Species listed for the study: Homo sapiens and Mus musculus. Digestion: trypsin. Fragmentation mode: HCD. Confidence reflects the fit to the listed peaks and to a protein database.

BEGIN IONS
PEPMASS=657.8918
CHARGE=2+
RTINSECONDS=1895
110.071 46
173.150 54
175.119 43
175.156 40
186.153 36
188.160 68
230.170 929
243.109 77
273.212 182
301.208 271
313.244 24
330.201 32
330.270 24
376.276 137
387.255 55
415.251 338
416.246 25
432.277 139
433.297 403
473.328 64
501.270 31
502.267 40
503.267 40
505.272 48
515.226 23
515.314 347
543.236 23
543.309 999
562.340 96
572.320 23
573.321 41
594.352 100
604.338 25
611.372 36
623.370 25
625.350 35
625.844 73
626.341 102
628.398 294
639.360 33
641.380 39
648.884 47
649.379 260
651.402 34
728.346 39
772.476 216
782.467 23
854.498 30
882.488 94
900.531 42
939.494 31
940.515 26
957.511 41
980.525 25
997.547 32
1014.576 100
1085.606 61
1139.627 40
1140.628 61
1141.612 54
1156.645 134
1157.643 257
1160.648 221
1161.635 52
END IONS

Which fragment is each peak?
y1 +K(+229.16)	376.28
y2 +G	433.30
y3 +E	562.34
y4++ +P	330.20
y5 +L	772.48
y6 +Q	900.53
y7 +N	1014.58
b1 +(+229.16)-A	301.21
b2 +N	415.25
b3 +Q	543.31
b6 +LPE	882.49
y4-H2O	641.38
y7-NH3	997.55
a1	273.21
a2	387.26
a3	515.31
a6	854.50
p-H2O++	648.88
p-NH3++	649.38
internal-NQ	243.11
cleaved tag	230.17

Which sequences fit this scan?
(+229.16)-ANQLPEGK(+229.16)
Probability correct: 0.99
Other possibilities: none in contention

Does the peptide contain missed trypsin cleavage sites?
The peptide contains none.

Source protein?
Prominin-1 (Prom1, O54990, Mus musculus), residues 660 to 667.